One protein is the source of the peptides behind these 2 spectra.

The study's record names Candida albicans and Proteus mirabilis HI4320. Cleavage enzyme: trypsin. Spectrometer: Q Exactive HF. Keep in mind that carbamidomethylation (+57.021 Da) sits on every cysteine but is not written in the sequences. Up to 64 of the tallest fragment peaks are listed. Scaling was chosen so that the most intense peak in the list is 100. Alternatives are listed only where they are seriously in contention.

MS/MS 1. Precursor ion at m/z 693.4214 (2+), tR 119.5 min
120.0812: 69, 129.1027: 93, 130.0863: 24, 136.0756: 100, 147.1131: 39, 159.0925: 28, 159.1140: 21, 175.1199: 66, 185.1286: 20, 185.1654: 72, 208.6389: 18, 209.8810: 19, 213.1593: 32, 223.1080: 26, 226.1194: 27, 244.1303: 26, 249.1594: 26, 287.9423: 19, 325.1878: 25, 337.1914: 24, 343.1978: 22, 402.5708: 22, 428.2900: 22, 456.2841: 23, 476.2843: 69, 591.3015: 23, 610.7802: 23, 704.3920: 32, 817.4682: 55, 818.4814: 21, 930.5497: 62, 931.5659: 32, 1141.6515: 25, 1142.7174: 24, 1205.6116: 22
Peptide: KDVIILLDSITR [0.99]
Annotated peaks: 175.1199: y1+, 226.1194: b2-H2O+, 244.1303: b2+, 325.1878: b3-H2O+, 343.1978: b3+, 428.2900: a4+, 456.2841: b4+, 476.2843: y4+, 591.3015: y5+, 704.3920: y6+, 817.4682: y7+, 930.5497: y8+, 1142.7174: y10+

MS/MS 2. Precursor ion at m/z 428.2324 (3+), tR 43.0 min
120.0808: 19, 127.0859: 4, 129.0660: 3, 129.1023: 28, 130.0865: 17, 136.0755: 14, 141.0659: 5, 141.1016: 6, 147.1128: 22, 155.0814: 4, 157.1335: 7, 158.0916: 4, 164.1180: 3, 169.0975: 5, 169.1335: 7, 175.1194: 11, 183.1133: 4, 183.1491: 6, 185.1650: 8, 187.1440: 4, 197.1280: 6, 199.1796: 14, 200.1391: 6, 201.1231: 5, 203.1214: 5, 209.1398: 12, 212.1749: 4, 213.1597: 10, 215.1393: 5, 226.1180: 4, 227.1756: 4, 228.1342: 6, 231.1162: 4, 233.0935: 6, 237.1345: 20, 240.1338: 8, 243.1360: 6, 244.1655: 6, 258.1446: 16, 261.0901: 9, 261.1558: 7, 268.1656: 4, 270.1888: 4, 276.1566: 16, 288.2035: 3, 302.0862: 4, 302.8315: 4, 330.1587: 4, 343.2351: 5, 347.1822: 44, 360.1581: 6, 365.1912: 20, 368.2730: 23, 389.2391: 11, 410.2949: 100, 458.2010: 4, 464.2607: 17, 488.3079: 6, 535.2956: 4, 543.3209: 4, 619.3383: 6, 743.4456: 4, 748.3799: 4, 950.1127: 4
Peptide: HVQVAEMVIEK [0.99]
Annotated peaks: 129.1023: y1-H2O+, 130.0865: y1-NH3+, 147.1128: y1+, 209.1398: a2+, 237.1345: b2+, 258.1446: y2-H2O+, 276.1566: y2+, 347.1822: b3-H2O+, 360.1581: internal EMV, 365.1912: b3+, 389.2391: y3+, 464.2607: b4+, 488.3079: y4+, 535.2956: b5+, 619.3383: y5+, 748.3799: y6+

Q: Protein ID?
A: Transcription termination factor Rho (rho, B4F1V5, Proteus mirabilis).

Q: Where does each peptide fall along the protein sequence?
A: HVQVAEMVIEK (239-249), KDVIILLDSITR (258-269).

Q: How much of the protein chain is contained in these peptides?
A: They account for 23 of the protein's 419 residues (5%).